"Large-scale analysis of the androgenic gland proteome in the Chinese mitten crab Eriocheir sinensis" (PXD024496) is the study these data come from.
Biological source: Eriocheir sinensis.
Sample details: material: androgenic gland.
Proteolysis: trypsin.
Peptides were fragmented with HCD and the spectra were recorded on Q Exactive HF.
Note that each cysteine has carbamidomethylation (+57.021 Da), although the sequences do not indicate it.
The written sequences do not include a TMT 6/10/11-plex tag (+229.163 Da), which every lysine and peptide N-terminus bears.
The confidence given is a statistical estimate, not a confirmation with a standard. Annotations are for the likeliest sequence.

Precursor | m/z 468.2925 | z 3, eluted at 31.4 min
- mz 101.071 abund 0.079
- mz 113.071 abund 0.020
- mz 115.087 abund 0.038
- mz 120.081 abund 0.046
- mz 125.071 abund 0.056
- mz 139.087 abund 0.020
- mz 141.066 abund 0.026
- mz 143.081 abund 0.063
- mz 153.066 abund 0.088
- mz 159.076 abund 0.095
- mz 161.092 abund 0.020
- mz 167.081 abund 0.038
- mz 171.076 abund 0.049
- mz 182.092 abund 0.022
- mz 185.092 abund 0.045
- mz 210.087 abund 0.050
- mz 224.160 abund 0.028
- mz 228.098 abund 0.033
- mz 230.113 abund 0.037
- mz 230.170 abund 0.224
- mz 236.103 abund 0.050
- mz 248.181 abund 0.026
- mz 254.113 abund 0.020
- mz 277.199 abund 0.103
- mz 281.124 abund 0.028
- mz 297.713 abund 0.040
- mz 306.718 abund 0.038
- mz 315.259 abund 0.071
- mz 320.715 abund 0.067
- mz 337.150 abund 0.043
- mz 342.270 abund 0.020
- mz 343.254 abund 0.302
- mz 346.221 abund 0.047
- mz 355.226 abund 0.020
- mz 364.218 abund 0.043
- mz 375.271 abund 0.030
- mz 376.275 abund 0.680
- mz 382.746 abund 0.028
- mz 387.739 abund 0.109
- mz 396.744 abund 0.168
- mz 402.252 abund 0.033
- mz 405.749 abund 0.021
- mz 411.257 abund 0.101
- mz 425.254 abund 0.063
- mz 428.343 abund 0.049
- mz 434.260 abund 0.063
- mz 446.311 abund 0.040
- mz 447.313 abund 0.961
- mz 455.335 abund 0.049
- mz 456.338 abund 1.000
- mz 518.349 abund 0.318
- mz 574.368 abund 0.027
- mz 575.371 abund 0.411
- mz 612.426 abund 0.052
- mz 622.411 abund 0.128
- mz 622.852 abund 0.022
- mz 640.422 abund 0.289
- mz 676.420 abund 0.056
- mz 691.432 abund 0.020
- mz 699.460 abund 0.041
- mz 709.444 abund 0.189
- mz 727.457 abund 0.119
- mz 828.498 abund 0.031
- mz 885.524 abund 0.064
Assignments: {"internal AA-CO": 115.09, "internal TG-H2O": 141.07, "internal AA": 143.08, "internal TG": 159.08, "internal PS-H2O": 167.08, "internal PS": 185.09, "y2 2+": 224.16, "internal TGA": 230.11, "whole tag": 230.17, "a1": 315.26, "b1": 343.25, "y1": 376.28, "a2": 428.34, "y2": 447.31, "b2": 456.34, "y3": 518.35, "y4": 575.37, "a4": 612.43, "b4-H2O": 622.41, "b4": 640.42, "y5": 676.42, "a5": 699.46, "b5-H2O": 709.44, "b5": 727.46, "b6": 828.50, "b7": 885.52}
Peptide: IIPSSTGAAK - 99%
Formula: C57[13C]8H113N13[15N]2O18
Monoisotopic mass: 1401.8597 Da
Matched intensity: 75%
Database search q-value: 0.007
Protein match: Glyceraldehyde-3-phosphate dehydrogenase (D7RF64)
Residues: 203-212